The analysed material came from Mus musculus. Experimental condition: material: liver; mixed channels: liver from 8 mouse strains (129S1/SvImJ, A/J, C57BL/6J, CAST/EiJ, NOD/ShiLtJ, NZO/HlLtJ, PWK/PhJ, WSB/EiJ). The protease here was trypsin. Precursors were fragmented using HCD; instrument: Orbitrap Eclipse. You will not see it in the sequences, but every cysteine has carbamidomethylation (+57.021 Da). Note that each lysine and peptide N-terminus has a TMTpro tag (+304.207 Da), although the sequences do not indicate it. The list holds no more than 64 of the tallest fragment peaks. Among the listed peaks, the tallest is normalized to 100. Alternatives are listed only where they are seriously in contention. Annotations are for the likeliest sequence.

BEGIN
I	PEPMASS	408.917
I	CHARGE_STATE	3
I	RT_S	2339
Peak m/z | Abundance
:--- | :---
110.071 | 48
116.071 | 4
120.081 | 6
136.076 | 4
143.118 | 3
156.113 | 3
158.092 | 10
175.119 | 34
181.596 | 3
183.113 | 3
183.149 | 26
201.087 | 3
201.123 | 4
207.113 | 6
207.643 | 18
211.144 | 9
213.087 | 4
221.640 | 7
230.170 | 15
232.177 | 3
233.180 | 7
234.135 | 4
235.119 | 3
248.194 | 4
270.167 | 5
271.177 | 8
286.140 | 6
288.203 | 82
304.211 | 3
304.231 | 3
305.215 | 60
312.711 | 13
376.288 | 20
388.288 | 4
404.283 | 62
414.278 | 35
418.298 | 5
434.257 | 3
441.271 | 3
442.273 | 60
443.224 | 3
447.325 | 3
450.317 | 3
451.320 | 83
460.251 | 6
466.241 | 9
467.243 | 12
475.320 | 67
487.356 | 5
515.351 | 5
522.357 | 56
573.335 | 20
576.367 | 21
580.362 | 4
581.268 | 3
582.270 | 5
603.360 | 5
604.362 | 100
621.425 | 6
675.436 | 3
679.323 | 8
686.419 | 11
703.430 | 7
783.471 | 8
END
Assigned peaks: 175.119 y1 +R; 288.203 y2 +I; 460.251 y4 +GD; 573.335 y5 +I; 686.419 y6 +L; 783.471 y7 +P; 442.273 b1 +H; 221.640 b1 2+; 270.167 b2 2+ +P; 158.092 y1-NH3; 271.177 y2-NH3; 443.224 y4-NH3; 414.278 a1; 286.140 int IGD; 110.071 Imm-H; 305.215 whole tag
Match: HPLIGDIR 0.98
Mods: only the fixed ones | Molecular formula: C49[13C]7H94N14[15N]2O14 | Calculated monoisotopic mass: 1223.7311 Da | Cleavages seen: 6 of 7 | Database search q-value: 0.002 | Neutral mass: 1223.729 Da | Order taken from the database: G5-D6